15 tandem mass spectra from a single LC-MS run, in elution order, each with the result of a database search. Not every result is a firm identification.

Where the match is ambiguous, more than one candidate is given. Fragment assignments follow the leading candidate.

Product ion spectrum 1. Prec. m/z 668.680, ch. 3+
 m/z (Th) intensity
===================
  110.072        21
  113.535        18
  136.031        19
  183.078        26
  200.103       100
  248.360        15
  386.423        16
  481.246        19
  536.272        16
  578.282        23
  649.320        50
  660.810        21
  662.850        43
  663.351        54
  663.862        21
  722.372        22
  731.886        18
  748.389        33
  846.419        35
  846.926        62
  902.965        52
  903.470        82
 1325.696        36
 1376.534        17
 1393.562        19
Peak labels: 578.282 -> y4, 649.320 -> y5, 748.389 -> y6, 662.850 -> y12++, 846.419 -> y15++, 902.965 -> y16++, 200.103 -> b2, 722.372 -> y13-H2O++, 183.078 -> b2-NH3, 481.246 -> int. LTEH, 110.072 -> immonium H, 663.351 -> y12++ 13C, 846.926 -> y15++ 13C, 903.470 -> y16++ 13C
Shortlist:
#1 AQLTEHPAHSALVAHHER [probable]

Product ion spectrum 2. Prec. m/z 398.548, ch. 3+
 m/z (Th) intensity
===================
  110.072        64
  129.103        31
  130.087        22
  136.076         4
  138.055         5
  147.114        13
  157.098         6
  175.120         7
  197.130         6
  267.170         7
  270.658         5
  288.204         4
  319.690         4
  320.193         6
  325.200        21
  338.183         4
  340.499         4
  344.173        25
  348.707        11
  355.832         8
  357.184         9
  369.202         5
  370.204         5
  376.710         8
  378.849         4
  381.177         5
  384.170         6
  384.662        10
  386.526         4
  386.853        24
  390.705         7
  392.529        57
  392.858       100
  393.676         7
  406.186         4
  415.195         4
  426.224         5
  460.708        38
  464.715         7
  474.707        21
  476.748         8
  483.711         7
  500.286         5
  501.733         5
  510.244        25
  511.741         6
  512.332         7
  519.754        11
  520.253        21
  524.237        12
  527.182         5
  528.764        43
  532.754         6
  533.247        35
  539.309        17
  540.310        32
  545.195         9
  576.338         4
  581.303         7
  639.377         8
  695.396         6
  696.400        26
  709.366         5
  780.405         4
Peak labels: 175.120 -> y1, 338.183 -> y2, 581.303 -> y4, 709.366 -> y5, 780.405 -> y6, 390.705 -> y6++, 426.224 -> y7++, 476.748 -> y8++, 136.076 -> immonium Y
Shortlist:
#1 QLTAAQDKYR [probable]

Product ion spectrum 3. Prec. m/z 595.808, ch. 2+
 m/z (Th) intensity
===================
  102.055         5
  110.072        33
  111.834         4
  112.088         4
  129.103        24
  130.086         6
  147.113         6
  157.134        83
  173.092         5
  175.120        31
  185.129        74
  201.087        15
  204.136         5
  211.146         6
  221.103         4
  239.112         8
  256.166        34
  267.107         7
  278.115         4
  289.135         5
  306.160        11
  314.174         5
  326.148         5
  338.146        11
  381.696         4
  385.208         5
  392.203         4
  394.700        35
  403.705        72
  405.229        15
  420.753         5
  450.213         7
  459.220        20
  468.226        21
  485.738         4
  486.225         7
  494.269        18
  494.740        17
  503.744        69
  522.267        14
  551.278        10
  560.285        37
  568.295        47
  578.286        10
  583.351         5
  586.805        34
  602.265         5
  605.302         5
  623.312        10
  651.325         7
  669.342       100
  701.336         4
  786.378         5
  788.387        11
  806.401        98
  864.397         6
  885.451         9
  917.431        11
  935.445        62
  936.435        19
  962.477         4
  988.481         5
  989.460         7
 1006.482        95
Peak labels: 175.120 -> y1, 306.160 -> y2, 405.229 -> y3, 568.295 -> y4, 669.342 -> y5, 806.401 -> y6, 403.705 -> y6++, 935.445 -> y7, 468.226 -> y7++, 1006.482 -> y8, 503.744 -> y8++, 560.285 -> y9++, 185.129 -> b2, 256.166 -> b3, 385.208 -> b4, 522.267 -> b5, 623.312 -> b6, 786.378 -> b7, 885.451 -> b8, 289.135 -> y2-NH3, 651.325 -> y5-H2O, 788.387 -> y6-H2O, 394.700 -> y6-H2O++, 917.431 -> y7-H2O, 459.220 -> y7-H2O++, 988.481 -> y8-H2O, 989.460 -> y8-NH3, 494.740 -> y8-H2O++, 551.278 -> y9-H2O++, 605.302 -> b6-H2O, 157.134 -> a2, 586.805 -> precursor-H2O++, 173.092 -> int. AE-CO, 201.087 -> int. AE, 221.103 -> int. HT-H2O, 239.112 -> int. HT, 267.107 -> int. EH, 314.174 -> int. LAE, 338.146 -> int. AEH, 102.055 -> immonium E, 110.072 -> immonium H, 112.088 -> immonium R-NH3
Shortlist:
#1 ALAEHTYVMR [confident]

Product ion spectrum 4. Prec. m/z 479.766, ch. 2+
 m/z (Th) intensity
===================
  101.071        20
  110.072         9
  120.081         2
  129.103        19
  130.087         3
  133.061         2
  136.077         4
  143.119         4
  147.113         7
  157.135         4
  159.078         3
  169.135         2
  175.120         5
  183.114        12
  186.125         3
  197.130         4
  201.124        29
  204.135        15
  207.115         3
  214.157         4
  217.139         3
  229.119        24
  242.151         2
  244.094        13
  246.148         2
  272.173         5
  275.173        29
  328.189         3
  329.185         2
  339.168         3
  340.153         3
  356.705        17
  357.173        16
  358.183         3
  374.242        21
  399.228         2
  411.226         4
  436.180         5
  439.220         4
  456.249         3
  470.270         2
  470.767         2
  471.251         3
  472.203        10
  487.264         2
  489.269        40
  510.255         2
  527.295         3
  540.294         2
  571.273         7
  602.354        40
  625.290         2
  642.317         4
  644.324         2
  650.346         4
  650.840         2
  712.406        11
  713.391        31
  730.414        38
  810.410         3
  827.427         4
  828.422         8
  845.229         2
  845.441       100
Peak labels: 147.113 -> y1, 204.135 -> y2, 275.173 -> y3, 374.242 -> y4, 489.269 -> y5, 602.354 -> y6, 730.414 -> y7, 845.441 -> y8, 229.119 -> b2, 129.103 -> y1-H2O, 130.087 -> y1-NH3, 186.125 -> y2-H2O, 712.406 -> y7-H2O, 713.391 -> y7-NH3, 356.705 -> y7-H2O++, 827.427 -> y8-H2O, 828.422 -> y8-NH3, 339.168 -> b3-H2O, 340.153 -> b3-NH3, 201.124 -> a2, 329.185 -> a3, 471.251 -> precursor-NH3++, 214.157 -> int. QI-CO, 242.151 -> int. QI, 244.094 -> int. DQ, 328.189 -> int. IDV, 399.228 -> int. IDVA, 456.249 -> int. QIDV, 472.203 -> int. DQID, 101.071 -> immonium Q
Shortlist:
#1 IDQIDVAGK [confident]

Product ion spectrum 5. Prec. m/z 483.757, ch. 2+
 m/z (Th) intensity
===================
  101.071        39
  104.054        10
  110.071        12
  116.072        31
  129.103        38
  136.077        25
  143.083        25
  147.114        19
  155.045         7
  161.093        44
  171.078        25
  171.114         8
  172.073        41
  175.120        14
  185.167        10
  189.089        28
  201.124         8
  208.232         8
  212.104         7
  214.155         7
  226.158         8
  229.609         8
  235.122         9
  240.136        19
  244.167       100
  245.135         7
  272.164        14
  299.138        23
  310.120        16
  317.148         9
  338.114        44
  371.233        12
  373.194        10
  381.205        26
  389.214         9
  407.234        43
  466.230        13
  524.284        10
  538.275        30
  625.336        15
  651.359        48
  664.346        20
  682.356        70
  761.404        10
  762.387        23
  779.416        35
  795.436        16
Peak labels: 175.120 -> y1, 524.284 -> y4, 625.336 -> y5, 682.356 -> y6, 795.436 -> y7, 172.073 -> b2, 664.346 -> y6-H2O, 389.214 -> y7-H2O++, 155.045 -> b2-NH3
Shortlist:
#1 GNIGTTTFR [confident]

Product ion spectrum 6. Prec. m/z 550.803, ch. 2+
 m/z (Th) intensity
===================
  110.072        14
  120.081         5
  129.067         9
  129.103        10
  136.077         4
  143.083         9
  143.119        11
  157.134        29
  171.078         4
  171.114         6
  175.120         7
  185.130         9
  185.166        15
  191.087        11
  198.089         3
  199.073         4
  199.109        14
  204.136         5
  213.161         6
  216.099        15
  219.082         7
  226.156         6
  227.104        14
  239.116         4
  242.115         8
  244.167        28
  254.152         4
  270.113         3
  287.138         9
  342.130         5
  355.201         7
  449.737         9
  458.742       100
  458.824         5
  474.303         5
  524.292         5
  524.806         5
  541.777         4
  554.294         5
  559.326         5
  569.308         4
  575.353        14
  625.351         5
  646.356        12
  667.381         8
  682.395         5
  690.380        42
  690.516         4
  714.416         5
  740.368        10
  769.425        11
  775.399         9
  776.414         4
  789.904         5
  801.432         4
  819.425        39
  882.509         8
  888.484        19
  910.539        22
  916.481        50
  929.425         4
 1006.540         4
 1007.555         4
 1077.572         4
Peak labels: 175.120 -> y1, 474.303 -> y4, 575.353 -> y5, 690.380 -> y6, 819.425 -> y7, 916.481 -> y8, 458.742 -> y8++, 185.130 -> b2, 449.737 -> y8-H2O++, 157.134 -> a2, 185.166 -> int. VL-CO, 199.109 -> int. PE-CO, 213.161 -> int. VL, 227.104 -> int. PE, 342.130 -> int. PED
Shortlist:
#1 ALPEDTSVLR [confident]

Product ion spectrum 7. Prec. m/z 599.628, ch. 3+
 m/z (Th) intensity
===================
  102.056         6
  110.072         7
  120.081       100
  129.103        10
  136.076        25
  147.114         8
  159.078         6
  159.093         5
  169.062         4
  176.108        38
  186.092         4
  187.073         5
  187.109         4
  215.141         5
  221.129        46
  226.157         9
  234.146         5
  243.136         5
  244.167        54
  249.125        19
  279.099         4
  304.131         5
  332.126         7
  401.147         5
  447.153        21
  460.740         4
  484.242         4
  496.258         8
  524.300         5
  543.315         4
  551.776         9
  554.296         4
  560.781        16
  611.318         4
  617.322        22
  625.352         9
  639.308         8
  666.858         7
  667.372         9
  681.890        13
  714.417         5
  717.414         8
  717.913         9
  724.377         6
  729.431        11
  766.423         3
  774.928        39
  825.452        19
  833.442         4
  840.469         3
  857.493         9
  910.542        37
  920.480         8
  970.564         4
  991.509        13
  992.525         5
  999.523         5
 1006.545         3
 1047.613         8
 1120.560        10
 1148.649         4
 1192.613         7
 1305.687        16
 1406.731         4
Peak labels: 147.114 -> y1, 234.146 -> y2, 833.442 -> y8, 920.480 -> y9, 460.740 -> y9++, 991.509 -> y10, 496.258 -> y10++, 1120.560 -> y11, 560.781 -> y11++, 617.322 -> y12++, 666.858 -> y13++, 724.377 -> y14++, 187.073 -> b2, 129.103 -> y1-H2O, 551.776 -> y11-H2O++, 169.062 -> b2-H2O, 332.126 -> b3-H2O, 447.153 -> b4-H2O, 102.056 -> a1, 159.078 -> a2, 136.076 -> immonium Y
Shortlist:
#1 EGYDVIEASDGKDALSK [confident]

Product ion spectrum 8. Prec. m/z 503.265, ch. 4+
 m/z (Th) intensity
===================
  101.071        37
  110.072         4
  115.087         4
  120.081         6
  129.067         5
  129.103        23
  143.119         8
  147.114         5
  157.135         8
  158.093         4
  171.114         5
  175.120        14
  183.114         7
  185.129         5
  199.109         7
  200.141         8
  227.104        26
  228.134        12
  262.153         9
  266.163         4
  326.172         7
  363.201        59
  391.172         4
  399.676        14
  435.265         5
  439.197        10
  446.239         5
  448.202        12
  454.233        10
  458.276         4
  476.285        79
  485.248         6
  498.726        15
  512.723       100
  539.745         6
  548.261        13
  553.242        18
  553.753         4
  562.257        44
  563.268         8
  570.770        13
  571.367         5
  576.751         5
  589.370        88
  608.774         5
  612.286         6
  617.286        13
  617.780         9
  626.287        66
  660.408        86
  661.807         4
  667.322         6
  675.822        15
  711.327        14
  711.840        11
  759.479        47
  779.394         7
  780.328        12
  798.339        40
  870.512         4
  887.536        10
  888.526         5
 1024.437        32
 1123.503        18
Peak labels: 175.120 -> y1, 262.153 -> y2, 363.201 -> y3, 476.285 -> y4, 589.370 -> y5, 660.408 -> y6, 759.479 -> y7, 887.536 -> y8, 266.163 -> b2, 553.242 -> b5, 798.339 -> b8, 399.676 -> b8++, 448.202 -> b9++, 1024.437 -> b10, 512.723 -> b10++, 1123.503 -> b11, 562.257 -> b11++, 626.287 -> b12++, 675.822 -> b13++, 158.093 -> y1-NH3, 458.276 -> y4-H2O, 870.512 -> y8-NH3, 435.265 -> y8-H2O++, 780.328 -> b8-H2O, 439.197 -> b9-H2O++, 617.286 -> b12-H2O++, 617.780 -> b12-NH3++, 143.119 -> int. VA-CO, 157.135 -> int. AL-CO, 171.114 -> int. VA, 185.129 -> int. AL, 199.109 -> int. PE-CO, 200.141 -> int. VQ-CO, 227.104 -> int. PE, 228.134 -> int. VQ, 326.172 -> int. PEV, 454.233 -> int. PEVQ, 101.071 -> immonium Q, 110.072 -> immonium H
Shortlist:
#1 KHDGDTGSPEVQVALLTSR [confident]

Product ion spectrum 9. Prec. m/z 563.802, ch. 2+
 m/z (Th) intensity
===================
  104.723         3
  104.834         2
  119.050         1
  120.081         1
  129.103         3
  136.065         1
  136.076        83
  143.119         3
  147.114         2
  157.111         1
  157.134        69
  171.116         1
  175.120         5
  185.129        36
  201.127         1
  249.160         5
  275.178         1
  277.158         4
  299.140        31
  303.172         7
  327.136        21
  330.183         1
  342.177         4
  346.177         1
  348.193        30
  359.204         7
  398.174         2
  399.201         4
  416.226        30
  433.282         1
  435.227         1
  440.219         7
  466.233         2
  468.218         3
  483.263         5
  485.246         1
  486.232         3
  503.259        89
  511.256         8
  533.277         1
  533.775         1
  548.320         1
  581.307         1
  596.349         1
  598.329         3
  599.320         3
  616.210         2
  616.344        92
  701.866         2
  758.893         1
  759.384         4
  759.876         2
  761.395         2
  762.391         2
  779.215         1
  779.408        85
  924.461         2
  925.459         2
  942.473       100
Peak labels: 175.120 -> y1, 359.204 -> y3, 416.226 -> y4, 503.259 -> y5, 616.344 -> y6, 779.408 -> y7, 942.473 -> y8, 185.129 -> b2, 348.193 -> b3, 511.256 -> b4, 157.111 -> y1-H2O, 342.177 -> y3-NH3, 399.201 -> y4-NH3, 485.246 -> y5-H2O, 486.232 -> y5-NH3, 598.329 -> y6-H2O, 599.320 -> y6-NH3, 761.395 -> y7-H2O, 924.461 -> y8-H2O, 330.183 -> b3-H2O, 157.134 -> a2, 483.263 -> a4, 249.160 -> int. IY-CO, 277.158 -> int. IY, 299.140 -> int. YY-CO, 327.136 -> int. YY, 440.219 -> int. IYY, 136.076 -> immonium Y, 925.459 -> y8-H2O 13C
Shortlist:
#1 AIYYLSGPSR [confident]

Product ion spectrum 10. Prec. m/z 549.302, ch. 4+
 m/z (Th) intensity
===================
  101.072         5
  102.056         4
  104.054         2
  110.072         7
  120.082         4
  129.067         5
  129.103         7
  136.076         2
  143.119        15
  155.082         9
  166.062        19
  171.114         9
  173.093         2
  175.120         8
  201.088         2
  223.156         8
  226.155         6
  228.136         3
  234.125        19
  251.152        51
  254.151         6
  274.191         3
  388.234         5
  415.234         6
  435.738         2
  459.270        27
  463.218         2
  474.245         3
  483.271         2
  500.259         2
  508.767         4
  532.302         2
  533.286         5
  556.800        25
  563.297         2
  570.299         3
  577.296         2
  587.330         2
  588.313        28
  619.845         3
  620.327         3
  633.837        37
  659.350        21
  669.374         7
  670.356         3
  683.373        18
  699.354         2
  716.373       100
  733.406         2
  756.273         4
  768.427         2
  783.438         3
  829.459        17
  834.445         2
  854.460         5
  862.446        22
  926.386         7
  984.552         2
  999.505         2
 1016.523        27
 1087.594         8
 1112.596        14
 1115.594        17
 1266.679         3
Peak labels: 175.120 -> y1, 274.191 -> y2, 388.234 -> y3, 459.270 -> y4, 588.313 -> y5, 659.350 -> y6, 716.373 -> y7, 829.459 -> y8, 415.234 -> y8++, 251.152 -> b2, 533.286 -> b6, 670.356 -> b7, 783.438 -> b8, 435.738 -> b9++, 1112.596 -> b11, 556.800 -> b11++, 1266.679 -> b13, 633.837 -> b13++, 683.373 -> b14++, 768.427 -> b16++, 570.299 -> y5-H2O, 699.354 -> y7-NH3, 483.271 -> b10-H2O++, 223.156 -> a2, 101.072 -> int. GA-CO, 129.067 -> int. GA, 143.119 -> int. IG-CO, 155.082 -> int. PG, 171.114 -> int. IG, 173.093 -> int. AE-CO, 201.088 -> int. AE, 254.151 -> int. PGV, 102.056 -> immonium E, 110.072 -> immonium H
Shortlist:
#1 IHPGAGHISLEPGVIGAEANVR [confident]

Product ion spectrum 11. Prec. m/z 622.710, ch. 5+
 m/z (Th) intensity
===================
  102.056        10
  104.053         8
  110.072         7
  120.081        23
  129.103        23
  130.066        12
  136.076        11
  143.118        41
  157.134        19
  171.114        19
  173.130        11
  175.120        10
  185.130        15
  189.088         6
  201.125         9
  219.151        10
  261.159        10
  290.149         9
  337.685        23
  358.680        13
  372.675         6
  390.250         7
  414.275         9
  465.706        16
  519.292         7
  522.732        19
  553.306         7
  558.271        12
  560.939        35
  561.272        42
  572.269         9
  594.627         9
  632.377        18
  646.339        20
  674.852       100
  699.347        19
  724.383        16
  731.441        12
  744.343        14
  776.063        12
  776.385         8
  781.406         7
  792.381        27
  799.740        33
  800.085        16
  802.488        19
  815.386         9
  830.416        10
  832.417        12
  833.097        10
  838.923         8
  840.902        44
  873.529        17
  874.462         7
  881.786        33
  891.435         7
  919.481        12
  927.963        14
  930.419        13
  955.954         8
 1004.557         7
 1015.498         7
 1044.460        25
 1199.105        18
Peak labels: 175.120 -> y1, 290.149 -> y2, 561.272 -> y4, 337.685 -> y5++, 699.347 -> y12++, 792.381 -> y14++, 840.902 -> y15++, 560.939 -> y15+++, 891.435 -> y16++, 594.627 -> y16+++, 955.954 -> y17++, 185.130 -> b2, 157.134 -> a2, 102.056 -> immonium E, 104.053 -> immonium M, 110.072 -> immonium H
Shortlist:
#1 LATTERLPWMETPGEGETAHLDLRDDR [probable]

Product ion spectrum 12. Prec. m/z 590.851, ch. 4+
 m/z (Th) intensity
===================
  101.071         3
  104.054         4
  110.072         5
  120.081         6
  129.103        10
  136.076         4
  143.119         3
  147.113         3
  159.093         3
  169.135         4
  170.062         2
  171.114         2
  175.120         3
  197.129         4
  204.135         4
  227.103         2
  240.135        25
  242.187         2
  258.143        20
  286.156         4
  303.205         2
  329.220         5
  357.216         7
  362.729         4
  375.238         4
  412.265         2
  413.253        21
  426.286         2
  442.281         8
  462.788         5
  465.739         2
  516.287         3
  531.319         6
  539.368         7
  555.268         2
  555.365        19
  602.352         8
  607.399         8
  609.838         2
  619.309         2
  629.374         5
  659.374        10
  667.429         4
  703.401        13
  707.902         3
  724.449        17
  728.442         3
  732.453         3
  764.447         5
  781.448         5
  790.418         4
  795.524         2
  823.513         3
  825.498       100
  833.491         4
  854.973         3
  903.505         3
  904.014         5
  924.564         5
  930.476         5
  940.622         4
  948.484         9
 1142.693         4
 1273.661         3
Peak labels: 147.113 -> y1, 607.399 -> y5, 833.491 -> y7, 1142.693 -> y10, 781.448 -> y14++, 854.973 -> y15++, 903.505 -> y16++, 442.281 -> b4, 555.365 -> b5, 609.838 -> b11++, 707.902 -> b13++, 764.447 -> b14++, 129.103 -> y1-H2O, 242.187 -> y2-H2O, 101.071 -> immonium Q, 110.072 -> immonium H, 120.081 -> immonium F, 904.014 -> y16++ 13C
Shortlist:
#1 ARTILPFGPQHPVLPEPLHLK [probable]
Further peaks fit a co-eluting peptide: RVLGLQGVGTMGDALVGK (3+, m/z 591.01): 204.135 -> y2, 303.205 -> y3, 426.286 -> b4, 539.368 -> b5, 602.352 -> y6, 659.374 -> y7, 667.429 -> b6, 724.449 -> b7, 790.418 -> y8, 823.513 -> b8, 948.484 -> y10

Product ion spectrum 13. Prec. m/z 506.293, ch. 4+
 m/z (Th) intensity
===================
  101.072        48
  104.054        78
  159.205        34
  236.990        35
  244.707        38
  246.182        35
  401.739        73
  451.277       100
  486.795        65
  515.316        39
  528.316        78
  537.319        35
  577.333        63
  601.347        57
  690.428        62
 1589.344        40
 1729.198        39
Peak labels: 246.182 -> y2, 577.333 -> y5, 690.428 -> y6, 401.739 -> b7++, 451.277 -> b8++, 486.795 -> b9++, 537.319 -> b10++, 601.347 -> b11++, 528.316 -> b10-H2O++, 101.072 -> immonium Q, 104.054 -> immonium M
Shortlist:
#1 HAQRPVIVATQMLLSMVK [probable]

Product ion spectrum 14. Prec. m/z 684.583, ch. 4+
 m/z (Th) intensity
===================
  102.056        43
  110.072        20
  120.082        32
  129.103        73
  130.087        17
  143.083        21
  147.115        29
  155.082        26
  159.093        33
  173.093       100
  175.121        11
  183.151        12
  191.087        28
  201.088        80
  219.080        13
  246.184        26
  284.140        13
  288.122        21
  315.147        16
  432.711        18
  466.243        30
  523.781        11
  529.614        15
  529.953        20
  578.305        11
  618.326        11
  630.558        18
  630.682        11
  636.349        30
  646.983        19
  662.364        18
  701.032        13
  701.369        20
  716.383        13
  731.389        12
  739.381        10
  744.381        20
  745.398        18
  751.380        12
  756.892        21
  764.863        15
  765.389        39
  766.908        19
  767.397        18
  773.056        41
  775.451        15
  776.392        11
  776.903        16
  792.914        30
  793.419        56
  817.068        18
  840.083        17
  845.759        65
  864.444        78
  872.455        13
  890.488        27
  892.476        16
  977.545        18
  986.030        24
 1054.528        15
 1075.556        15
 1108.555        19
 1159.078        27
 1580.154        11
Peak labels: 147.115 -> y1, 246.184 -> y2, 775.451 -> y7, 890.488 -> y8, 701.032 -> y18+++, 1108.555 -> y19++, 739.381 -> y19+++, 1159.078 -> y20++, 773.056 -> y20+++, 845.759 -> y22+++, 201.088 -> b2, 288.122 -> b3, 129.103 -> y1-H2O, 130.087 -> y1-NH3, 173.093 -> a2, 102.056 -> immonium E, 120.082 -> immonium F, 701.369 -> y18+++ 13C
Shortlist:
#1 AESMTDMFFREEGSVKDIVTSEVK [probable]

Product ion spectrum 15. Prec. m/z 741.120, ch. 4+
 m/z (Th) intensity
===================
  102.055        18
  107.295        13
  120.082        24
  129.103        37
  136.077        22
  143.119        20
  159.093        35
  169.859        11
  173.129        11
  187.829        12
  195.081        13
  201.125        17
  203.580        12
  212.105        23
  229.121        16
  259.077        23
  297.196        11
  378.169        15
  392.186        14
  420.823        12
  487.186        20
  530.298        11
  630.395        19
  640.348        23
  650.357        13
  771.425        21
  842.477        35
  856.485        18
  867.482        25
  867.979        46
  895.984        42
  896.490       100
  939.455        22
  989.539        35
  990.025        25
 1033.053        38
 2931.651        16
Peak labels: 630.395 -> y6, 842.477 -> y8, 640.348 -> y12++, 867.482 -> y16++, 895.984 -> y17++, 259.077 -> b2-H2O, 487.186 -> b4-H2O, 102.055 -> a1, 378.169 -> int. DYV, 392.186 -> int. LDY, 136.077 -> immonium Y, 159.093 -> immonium W, 867.979 -> y16++ 13C
Shortlist:
#1 EM(+15.99)LDYVMSWGPMLLGHKDPDVTAAIR [possible]

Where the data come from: Conditions of this sample: material: cells; genotype: wild type; treatment: electron donor: methanol; dose: 20 mM; medium: sulfate basal medium with cobalt and vitamin B12; time: mid-exponential phase. Proteolysis was carried out with trypsin. Instrument: Orbitrap Exploris 480 (fragmentation by HCD).